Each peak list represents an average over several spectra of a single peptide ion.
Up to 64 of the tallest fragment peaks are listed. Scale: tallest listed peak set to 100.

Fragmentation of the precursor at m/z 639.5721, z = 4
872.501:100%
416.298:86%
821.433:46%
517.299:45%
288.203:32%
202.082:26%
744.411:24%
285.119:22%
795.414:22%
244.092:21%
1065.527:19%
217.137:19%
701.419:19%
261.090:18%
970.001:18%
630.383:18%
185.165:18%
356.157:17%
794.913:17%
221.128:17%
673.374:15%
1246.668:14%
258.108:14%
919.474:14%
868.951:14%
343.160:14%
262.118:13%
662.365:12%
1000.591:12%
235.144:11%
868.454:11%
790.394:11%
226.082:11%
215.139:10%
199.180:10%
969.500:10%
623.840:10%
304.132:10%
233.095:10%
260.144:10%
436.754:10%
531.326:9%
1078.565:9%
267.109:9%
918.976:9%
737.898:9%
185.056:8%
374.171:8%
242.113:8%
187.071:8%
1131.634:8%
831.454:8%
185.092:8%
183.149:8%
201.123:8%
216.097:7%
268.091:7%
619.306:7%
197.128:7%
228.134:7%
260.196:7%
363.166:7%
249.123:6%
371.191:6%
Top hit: NSTAMLTTFNEVN(+0.98)MKPIMDLRK
ID confidence: 99%
Mods: deamidation on N13
Theoretical neutral mass: 2554.2594 Da
Matched intensity: 60%
Interpreted peaks:
416.298 y3
531.326 y4
662.365 y5
872.501 y7
436.754 y7(2+)
1000.591 y8
1131.634 y9
1246.668 y10
623.840 y10(2+)
673.374 y11(2+)
737.898 y12(2+)
794.913 y13(2+)
868.454 y14(2+)
918.976 y15(2+)
969.500 y16(2+)
202.082 b2
374.171 b4
185.056 b2-17
285.119 b3-18
356.157 b4-18
197.128 internal LT-18
215.139 internal LT
216.097 internal NE-28
221.128 internal TF-28
226.082 internal NE-18
244.092 internal NE
249.123 internal TF
260.144 internal MK
262.118 internal FN
304.132 internal TAM
343.160 internal NEV
363.166 internal TFN
795.414 y13(2+)+i
868.951 y14(2+)+i
919.474 y15(2+)+i
970.001 y16(2+)+i

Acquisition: organism=Escherichia coli. The fragmentation method was HCD.